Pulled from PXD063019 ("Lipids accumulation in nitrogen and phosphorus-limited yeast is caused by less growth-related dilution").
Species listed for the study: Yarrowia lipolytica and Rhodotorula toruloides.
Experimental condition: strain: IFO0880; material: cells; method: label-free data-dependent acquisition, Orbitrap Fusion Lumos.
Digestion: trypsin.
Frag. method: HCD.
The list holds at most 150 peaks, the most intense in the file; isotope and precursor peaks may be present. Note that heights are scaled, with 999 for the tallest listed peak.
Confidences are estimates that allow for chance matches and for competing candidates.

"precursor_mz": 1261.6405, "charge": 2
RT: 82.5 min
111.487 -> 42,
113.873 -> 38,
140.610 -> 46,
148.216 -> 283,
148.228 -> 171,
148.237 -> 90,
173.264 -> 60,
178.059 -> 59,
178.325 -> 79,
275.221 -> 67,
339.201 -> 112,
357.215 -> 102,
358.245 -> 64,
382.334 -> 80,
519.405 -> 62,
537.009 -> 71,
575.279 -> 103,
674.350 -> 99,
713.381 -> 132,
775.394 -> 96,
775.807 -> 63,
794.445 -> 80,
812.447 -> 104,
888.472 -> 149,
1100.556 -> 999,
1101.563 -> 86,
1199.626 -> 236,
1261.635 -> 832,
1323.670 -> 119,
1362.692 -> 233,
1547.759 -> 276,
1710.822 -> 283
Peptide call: AATLINEVYGQYVPDLTVQQGDK (confidence 99%)
Molecular formula: C112H176N28O38
Share of listed intensity explained: 76%
Bonds covered: 11 of 22
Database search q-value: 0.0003
Observed mass: 2521.266 Da
Labelled peaks: 339.201: b4-H2O, 357.215: b4, 575.279: y5, 674.350: y6, 713.381: b7, 775.394: y7, 794.445: b8-H2O, 812.447: b8, 888.472: y8, 1100.556: y10, 1101.563: y10 iso1, 1199.626: y11, 1261.635: precursor(2+), 1323.670: b12, 1362.692: y12, 1547.759: y14, 1710.822: y15